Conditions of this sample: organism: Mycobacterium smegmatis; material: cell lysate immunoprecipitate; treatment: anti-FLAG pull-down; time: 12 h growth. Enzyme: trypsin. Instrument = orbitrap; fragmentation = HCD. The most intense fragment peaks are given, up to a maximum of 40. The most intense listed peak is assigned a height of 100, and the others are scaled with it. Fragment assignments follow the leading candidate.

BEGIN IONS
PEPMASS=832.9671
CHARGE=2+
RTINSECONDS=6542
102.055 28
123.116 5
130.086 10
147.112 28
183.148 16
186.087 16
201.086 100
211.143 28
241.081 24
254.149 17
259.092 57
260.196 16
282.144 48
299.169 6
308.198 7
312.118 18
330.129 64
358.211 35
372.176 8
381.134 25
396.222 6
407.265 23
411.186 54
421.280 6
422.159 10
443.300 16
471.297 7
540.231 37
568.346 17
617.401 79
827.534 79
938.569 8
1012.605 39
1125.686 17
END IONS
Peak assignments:
- 147.112: y1 +K
- 260.196: y2 +I
- 407.265: y3 +F
- 617.401: y5 +PL
- 827.534: y7 +PL
- 1012.605: y9 +GQ
- 282.144: b3 +[Gln->pyro-Glu]-QVA
- 411.186: b4 +E
- 540.231: b5 +E
- 130.086: y1-NH3
- 938.569: y8-NH3
- 254.149: a3
- 183.148: internal-PL-CO
- 186.087: internal-GQ
- 201.086: internal-AE
- 211.143: internal-PL
- 241.081: internal-EE-H2O
- 259.092: internal-EE
- 299.169: internal-LGQ
- 308.198: internal-PLP
- 312.118: internal-AEE-H2O
- 330.129: internal-AEE
- 358.211: internal-PLF
- 372.176: internal-EEL
- 396.222: internal-LGQP
- 421.280: internal-PLPL
- 471.297: internal-LPLF
- 568.346: internal-PLPLF
- 102.055: immonium E
First choice: [Gln->pyro-Glu]-QVAEELGQPLPLFIK
Assignment confidence: high, 99%
PTMs: cyclisation to pyroglutamate on the N-terminus
Share of listed intensity explained: 92%
Backbone bonds with an ion: 9 of 14